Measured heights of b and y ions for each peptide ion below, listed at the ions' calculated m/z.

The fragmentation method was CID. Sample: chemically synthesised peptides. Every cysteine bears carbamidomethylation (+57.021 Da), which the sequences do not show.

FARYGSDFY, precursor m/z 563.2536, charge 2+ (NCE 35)
182.081 33 y1; 219.113 4 b2; 298.153 1 b5 2+; 329.150 32 y2; 375.214 14 b3;
399.182 5 b7 2+; 444.177 3 y3; 454.201 1 y7 2+; 472.717 100 b8 2+; 531.209 4 y4;
538.277 6 b4; 588.230 1 y5; 595.299 7 b5; 682.331 9 b6; 751.293 12 y6;
797.358 58 b7; 907.394 12 y7; 944.426 79 b8; 978.432 1 y8

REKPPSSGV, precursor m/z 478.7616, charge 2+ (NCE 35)
175.108 7 y2; 256.153 6 b4 2+; 262.140 7 y3; 286.151 22 b2; 336.190 9 y7 2+;
348.195 32 b6 2+; 349.172 2 y4; 391.711 16 b7 2+; 400.711 48 y8 2+; 414.246 100 b3;
420.222 52 b8 2+; 446.225 31 y5; 511.299 12 b4; 543.277 72 y6; 608.352 12 b5;
671.372 11 y7; 695.383 4 b6; 782.416 13 b7; 800.415 7 y8; 839.437 2 b8

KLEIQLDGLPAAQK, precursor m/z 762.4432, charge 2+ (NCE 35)
242.186 4 b2; 275.171 4 y2; 346.208 9 y3; 371.229 8 b3; 400.219 1 y8 2+;
417.246 2 y4; 420.745 1 b7 2+; 484.313 18 b4; 505.798 1 b9 2+; 514.298 100 y5;
554.324 2 b10 2+; 577.332 5 y11 2+; 589.843 2 b11 2+; 612.372 12 b5; 625.361 2 b12 2+;
627.382 7 y6; 641.854 1 y12 2+; 684.404 89 y7; 689.390 3 b13 2+; 698.396 6 y13 2+;
725.456 25 b6; 799.431 42 y8; 840.483 58 b7; 897.504 5 b8; 912.515 45 y9;
1010.588 99 b9; 1040.573 34 y10; 1107.641 3 b10; 1153.658 27 y11; 1178.678 15 b11;
1249.715 21 b12; 1282.700 21 y12; 1377.774 11 b13; 1395.784 13 y13

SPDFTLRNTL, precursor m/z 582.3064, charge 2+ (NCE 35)
185.092 5 b2; 233.150 7 y2; 300.119 25 b3; 347.193 2 y3; 359.216 1 y6 2+;
409.214 1 b7 2+; 432.751 2 y7 2+; 447.187 21 b4; 466.235 7 b8 2+; 490.264 5 y8 2+;
503.294 62 y4; 516.759 100 b9 2+; 538.790 32 y9 2+; 548.235 12 b5; 616.378 39 y5;
661.319 9 b6; 717.425 60 y6; 817.420 21 b7; 864.494 29 y7; 931.463 15 b8;
979.521 23 y8; 1032.511 4 b9; 1076.573 1 y9

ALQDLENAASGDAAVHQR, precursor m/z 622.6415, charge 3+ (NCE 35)
185.128 3 b2; 220.622 1 y3 2+; 270.156 1 y4 2+; 303.178 1 y2; 305.675 1 y5 2+;
313.187 5 b3; 341.193 1 y6 2+; 427.217 1 y8 2+; 428.214 6 b4; 440.236 2 y3;
470.733 3 y9 2+; 506.252 6 y10 2+; 539.305 1 y4; 541.298 15 b5; 598.792 31 y12 2+;
663.313 58 y13 2+; 670.341 4 b6; 681.379 1 y6; 719.855 23 y14 2+; 777.369 97 y15 2+;
782.374 1 b16 2+; 784.384 1 b7; 796.406 1 y7; 841.398 100 y16 2+; 846.403 1 b17 2+;
853.427 1 y8; 855.421 1 b8; 897.940 1 y17 2+; 926.458 1 b9; 940.460 1 y9;
1013.490 1 b10; 1082.534 1 y11; 1185.538 1 b12

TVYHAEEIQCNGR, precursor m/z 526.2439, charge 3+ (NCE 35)
175.119 1 y1; 201.123 12 b2; 232.140 4 y2; 251.126 1 b4 2+; 253.611 7 y4 2+;
286.645 1 b5 2+; 317.640 29 y5 2+; 346.183 16 y3; 351.166 1 b6 2+; 364.187 1 b3;
374.182 21 y6 2+; 415.688 13 b7 2+; 438.703 3 y7 2+; 472.230 40 b8 2+; 501.246 5 b4;
503.225 1 y8 2+; 506.214 100 y4; 536.259 36 b9 2+; 538.743 1 y9 2+; 572.283 1 b5;
616.274 18 b10 2+; 634.273 74 y5; 673.296 3 b11 2+; 701.325 9 b6; 701.806 9 b12 2+;
747.357 4 y6; 830.368 58 b7; 876.399 1 y7; 943.452 25 b8; 1005.442 1 y8;
1071.510 5 b9; 1076.479 1 y9; 1213.538 1 y10

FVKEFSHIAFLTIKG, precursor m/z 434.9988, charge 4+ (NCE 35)
159.113 1 y3 2+; 188.123 1 b3 2+; 204.134 3 y2; 209.637 7 y4 2+; 247.144 4 b2;
266.179 3 y5 2+; 292.485 1 b7 3+; 317.218 11 y3; 326.179 2 b5 2+; 333.871 1 y9 3+;
339.713 2 y6 2+; 353.859 6 b9 3+; 362.882 3 y10 3+; 369.695 3 b6 2+; 375.231 3 y7 2+;
375.239 3 b3; 402.882 4 b10 3+; 418.266 39 y4; 438.224 5 b7 2+; 440.576 2 b11 3+;
474.259 10 b12 3+; 494.766 3 b8 2+; 497.617 3 y13 3+; 500.303 2 y9 2+; 504.282 2 b4;
511.954 1 b13 3+; 530.285 16 b9 2+; 530.640 16 y14 3+; 531.350 5 y5; 554.652 1 b14 3+;
603.819 100 b10 2+; 617.353 1 y11 2+; 651.350 1 b5; 660.361 35 b11 2+; 678.419 1 y6;
710.885 1 b12 2+; 738.382 1 b6; 749.456 1 y7; 767.427 1 b13 2+; 795.456 1 y14 2+;
875.441 1 b7; 988.525 1 b8; 1059.562 1 b9

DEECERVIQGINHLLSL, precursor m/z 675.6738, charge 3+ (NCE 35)
219.134 12 y2; 245.077 1 b2; 332.218 1 y3; 348.706 1 y6 2+; 374.119 1 b3;
405.248 1 y7 2+; 410.151 1 b6 2+; 433.758 1 y8 2+; 445.302 2 y4; 459.685 2 b7 2+;
497.788 2 y9 2+; 516.227 6 b8 2+; 534.150 1 b4; 554.330 2 y10 2+; 580.256 6 b9 2+;
582.361 2 y5; 608.767 3 b10 2+; 663.193 1 b5; 665.309 1 b11 2+; 696.404 3 y6;
722.330 1 b12 2+; 746.436 1 y13 2+; 790.860 4 b13 2+; 809.488 2 y7; 819.294 2 b6;
826.451 2 y14 2+; 847.402 16 b14 2+; 866.509 6 y8; 890.972 5 y15 2+; 903.944 100 b15 2+;
918.362 5 b7; 947.460 24 b16 2+; 955.494 1 y16 2+; 994.568 3 y9; 1031.446 2 b8;
1107.652 1 y10; 1159.505 1 b9; 1206.720 1 y11; 1216.526 1 b10; 1329.610 1 b11;
1443.653 1 b12

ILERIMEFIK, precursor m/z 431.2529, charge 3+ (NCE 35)
147.113 1 y1; 204.136 1 y3 2+; 227.175 7 b2; 256.663 1 b4 2+; 260.197 1 y2;
313.205 1 b5 2+; 334.178 1 y5 2+; 356.218 1 b3; 378.725 1 b6 2+; 390.720 1 y6 2+;
407.265 1 y3; 443.247 1 b7 2+; 512.319 1 b4; 516.781 1 b8 2+; 533.292 100 y8 2+;
536.308 2 y4; 573.323 1 b9 2+; 625.403 1 b5; 667.348 1 y5; 756.444 1 b6;
780.432 1 y6; 885.486 1 b7; 1032.555 1 b8